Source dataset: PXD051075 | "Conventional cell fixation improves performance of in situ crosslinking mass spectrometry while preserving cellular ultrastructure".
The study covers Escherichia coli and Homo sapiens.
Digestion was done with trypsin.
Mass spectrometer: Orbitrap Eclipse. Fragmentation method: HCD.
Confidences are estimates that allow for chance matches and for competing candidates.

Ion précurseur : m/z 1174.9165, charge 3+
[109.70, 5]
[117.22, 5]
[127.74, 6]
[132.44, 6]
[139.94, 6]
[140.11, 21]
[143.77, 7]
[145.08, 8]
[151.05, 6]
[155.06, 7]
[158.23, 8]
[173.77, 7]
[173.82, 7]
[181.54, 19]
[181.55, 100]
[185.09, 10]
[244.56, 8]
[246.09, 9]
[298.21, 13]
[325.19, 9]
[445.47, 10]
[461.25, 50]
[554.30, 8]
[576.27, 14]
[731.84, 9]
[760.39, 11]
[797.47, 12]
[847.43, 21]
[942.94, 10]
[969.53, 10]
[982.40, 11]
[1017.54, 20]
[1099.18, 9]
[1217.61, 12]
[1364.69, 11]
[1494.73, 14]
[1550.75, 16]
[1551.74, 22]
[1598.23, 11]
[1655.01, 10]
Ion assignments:
* 246.09 = b2+
* 461.25 = y4+
* 760.39 = y6+
* 847.43 = y7+
* 1017.54 = y9+
* 1217.61 = y11+
* 1364.69 = y12+
* 1494.73 = y29-H2O++
* 1550.75 = y14+
* 1551.74 = b31-NH3++
First choice: NMITGTSQADC(+57.02)AVLIVAAGVGEFEAGISK(+57.02)NGQTR
How sure: doubtful, 35%
Other possibilities: something unlisted [leaning, 65%]
Observed mass: 3521.728 Da